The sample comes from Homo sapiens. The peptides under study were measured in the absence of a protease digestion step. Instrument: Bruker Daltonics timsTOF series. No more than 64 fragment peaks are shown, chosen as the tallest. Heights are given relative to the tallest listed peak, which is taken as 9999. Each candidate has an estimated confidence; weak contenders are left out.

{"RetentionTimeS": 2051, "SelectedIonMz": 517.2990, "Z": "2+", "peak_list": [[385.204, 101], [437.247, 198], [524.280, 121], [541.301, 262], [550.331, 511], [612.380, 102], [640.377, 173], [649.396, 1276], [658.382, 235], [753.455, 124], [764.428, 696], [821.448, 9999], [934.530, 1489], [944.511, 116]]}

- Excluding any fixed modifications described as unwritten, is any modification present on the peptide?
  No reportable modification.

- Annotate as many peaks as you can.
  385.204 (b4); 437.247 (y3); 550.331 (y4); 649.396 (y5); 753.455 (b7); 764.428 (y6); 821.448 (y7); 934.530 (y8)

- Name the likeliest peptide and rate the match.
  1) VIGDVIRVY	0.99